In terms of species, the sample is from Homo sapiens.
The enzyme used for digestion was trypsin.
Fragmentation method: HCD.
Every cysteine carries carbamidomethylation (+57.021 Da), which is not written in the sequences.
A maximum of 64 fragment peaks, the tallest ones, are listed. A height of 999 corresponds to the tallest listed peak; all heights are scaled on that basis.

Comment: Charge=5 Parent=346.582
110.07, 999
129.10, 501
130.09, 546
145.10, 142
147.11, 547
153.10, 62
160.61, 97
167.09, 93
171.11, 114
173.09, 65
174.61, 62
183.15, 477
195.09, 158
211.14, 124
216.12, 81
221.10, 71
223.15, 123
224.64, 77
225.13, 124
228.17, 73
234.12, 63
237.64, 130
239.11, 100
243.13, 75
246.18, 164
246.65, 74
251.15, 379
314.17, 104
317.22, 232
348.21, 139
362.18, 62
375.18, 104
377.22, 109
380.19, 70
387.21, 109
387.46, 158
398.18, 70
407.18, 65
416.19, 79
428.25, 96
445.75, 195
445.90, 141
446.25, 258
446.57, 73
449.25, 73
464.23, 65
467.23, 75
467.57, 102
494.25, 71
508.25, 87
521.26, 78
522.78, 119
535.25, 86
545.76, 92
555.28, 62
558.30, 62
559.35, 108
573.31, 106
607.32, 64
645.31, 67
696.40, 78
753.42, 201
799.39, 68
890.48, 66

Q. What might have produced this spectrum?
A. TPLHTAAM[+15.9949]HGHLEAVK, probability 99%

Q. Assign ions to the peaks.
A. {"147.11": "y1+", "246.18": "y2+", "317.22": "y3+", "696.40": "y6+", "753.42": "y7+", "377.22": "y7++", "890.48": "y8+", "445.75": "y8++", "449.25": "b4+", "225.13": "b4++", "129.10": "y1-H2O+", "130.09": "y1-NH3+", "228.17": "y2-H2O+", "428.25": "y4-H2O+", "216.12": "b4-H2O++", "171.11": "a2+", "145.10": "internal TA-CO", "167.09": "internal HG-CO", "173.09": "internal TA", "183.15": "internal PL-CO", "195.09": "internal HG", "211.14": "internal PL", "221.10": "internal HT-H2O", "223.15": "internal LH-CO", "239.11": "internal HT", "243.13": "internal LE", "251.15": "internal LH", "314.17": "internal LEA", "348.21": "internal PLH", "362.18": "internal HLE-H2O", "380.19": "internal HLE", "110.07": "imm. H"}

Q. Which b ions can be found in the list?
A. b4.